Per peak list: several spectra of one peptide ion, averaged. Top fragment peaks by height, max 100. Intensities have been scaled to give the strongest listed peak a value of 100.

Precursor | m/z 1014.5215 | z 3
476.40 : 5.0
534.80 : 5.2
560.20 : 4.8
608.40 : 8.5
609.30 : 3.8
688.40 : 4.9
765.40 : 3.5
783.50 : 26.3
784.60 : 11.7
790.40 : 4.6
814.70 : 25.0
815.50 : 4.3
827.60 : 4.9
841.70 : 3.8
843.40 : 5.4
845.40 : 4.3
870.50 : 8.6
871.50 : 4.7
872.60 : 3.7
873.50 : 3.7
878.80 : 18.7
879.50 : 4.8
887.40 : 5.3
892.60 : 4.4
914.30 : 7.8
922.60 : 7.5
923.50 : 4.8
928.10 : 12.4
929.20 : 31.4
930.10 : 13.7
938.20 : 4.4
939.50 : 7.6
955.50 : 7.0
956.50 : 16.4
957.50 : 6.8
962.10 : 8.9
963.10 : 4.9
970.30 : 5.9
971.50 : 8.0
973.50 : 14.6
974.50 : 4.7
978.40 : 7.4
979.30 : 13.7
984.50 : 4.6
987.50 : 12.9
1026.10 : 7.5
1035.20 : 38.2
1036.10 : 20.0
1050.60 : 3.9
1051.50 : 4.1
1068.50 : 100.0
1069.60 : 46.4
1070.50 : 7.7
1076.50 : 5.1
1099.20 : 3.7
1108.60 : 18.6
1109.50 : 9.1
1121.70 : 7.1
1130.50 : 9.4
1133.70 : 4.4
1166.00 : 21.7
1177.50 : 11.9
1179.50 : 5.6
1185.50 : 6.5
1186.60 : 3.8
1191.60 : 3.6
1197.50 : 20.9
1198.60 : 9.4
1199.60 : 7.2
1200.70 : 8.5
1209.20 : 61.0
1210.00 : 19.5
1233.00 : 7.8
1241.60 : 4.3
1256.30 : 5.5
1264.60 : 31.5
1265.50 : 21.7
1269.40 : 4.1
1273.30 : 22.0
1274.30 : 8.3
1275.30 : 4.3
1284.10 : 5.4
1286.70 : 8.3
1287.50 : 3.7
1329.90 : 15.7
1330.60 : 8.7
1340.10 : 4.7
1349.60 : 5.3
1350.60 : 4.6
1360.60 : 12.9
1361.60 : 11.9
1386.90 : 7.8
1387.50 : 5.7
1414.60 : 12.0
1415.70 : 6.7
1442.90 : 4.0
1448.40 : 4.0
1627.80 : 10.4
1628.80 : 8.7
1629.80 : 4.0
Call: GVLNLQSNM[+15.9949]PDTKPGLYEPTSPPIITDK
Confidence: 99%
PTMs: oxidation on M9 | Molecular formula: C134H217N33O45S | Theoretical neutral mass: 3040.5427 Da | Bonds covered: 16 of 27 | Source protein: Quinoprotein glucose dehydrogenase (gcd, P15877) | Protein positions: 317-344
Peak labels: 1068.50 -> y10, 1209.20 -> y22^2+, 1069.60 -> y10 isotope, 1035.20 -> y19^2+, 1264.60 -> y23-NH3^2+ or y23-H2O^2+, 929.20 -> y17^2+, 783.50 -> y7, 814.70 -> y15^2+, 1273.30 -> y23^2+, 1166.00 -> y21^2+, 1197.50 -> y11, 878.80 -> y16^2+, 1108.60 -> y20^2+, 1329.90 -> y24^2+, 973.50 -> b9, 987.50 -> b18^2+, 1360.60 -> y12, 1414.60 -> b13, 1361.60 -> y12 isotope, 784.60 -> y7 isotope, 1627.80 -> y15, 1130.50 -> b21^2+, 1198.60 -> y11 isotope, 1628.80 -> y15 isotope, 870.50 -> y8, 971.50 -> y9, 1415.70 -> b13 isotope, 1185.50 -> b11, 1179.50 -> y11-H2O, 1340.10 -> b25^2+, 871.50 -> y8 isotope, 974.50 -> b9 isotope, 1051.50 -> y10-NH3, 1050.60 -> y10-H2O, 1186.60 -> b11 isotope, 765.40 -> y7-H2O

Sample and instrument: The sample was obtained from Escherichia coli. Precursor fragmentation: CID. The fragment scans are low resolution (about ±0.5 m/z).